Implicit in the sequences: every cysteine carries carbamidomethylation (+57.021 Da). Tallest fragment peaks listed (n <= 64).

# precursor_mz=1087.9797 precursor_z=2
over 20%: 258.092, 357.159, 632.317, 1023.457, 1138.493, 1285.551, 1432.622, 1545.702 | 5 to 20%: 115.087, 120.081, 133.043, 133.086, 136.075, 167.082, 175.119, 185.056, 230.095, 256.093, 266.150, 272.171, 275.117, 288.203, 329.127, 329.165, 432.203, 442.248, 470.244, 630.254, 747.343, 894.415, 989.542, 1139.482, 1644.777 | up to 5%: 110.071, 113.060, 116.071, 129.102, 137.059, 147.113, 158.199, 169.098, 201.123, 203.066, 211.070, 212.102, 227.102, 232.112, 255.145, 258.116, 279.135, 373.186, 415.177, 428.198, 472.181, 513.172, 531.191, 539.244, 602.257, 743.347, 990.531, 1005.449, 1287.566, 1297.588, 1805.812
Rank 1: N[+0.9840]SAPCVIFFDEFDSLCPR
Confidence: 0.98
Calculated monoisotopic mass: 2173.9449 Da
Intensity explained: 79%
Bonds covered: 13 of 17
From protein: Nuclear valosin-containing protein-like (LOC118267430, A0A2H1WAY0)
Species: Spodoptera frugiperda
Residues the ladder does not order: N1-S2, A3-C5, S14-L15
Identified fragments: 175.12: y1; 272.17: y2; 432.20: y3; 632.32: y5; 747.34: y6; 894.42: y7; 1023.46: y8; 1138.49: y9; 1285.55: y10; 1432.62: y11; 1545.70: y12; 1644.78: y13; 203.07: b2; 531.19: b5; 630.25: b6; 743.35: b7; 255.15: y2-NH3; 415.18: y3-NH3; 1005.45: y8-H2O; 185.06: b2-H2O; 256.09: b3-H2O; 513.17: b5-H2O; 602.26: a6; 169.10: internal AP; 201.12: internal SL; 230.10: internal PC-CO; 258.09: internal PC; 329.13: internal APC; 357.16: internal PCV; 428.20: internal APCV; 470.24: internal PCVI; 120.08: immonium F; 133.04: immonium C(cam)

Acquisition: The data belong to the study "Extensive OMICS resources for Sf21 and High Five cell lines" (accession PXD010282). Organisms in this study: Spodoptera frugiperda and Trichoplusia ni. Conditions of this sample: strain: Sf21; material: cells; extract: tryptic peptides, high pH reversed-phase prefractionated; method: MaxQuant Andromeda peak list, HCD FTMS. The protease here was trypsin. Charge deconvolution was applied to those fragments whose charge was readable.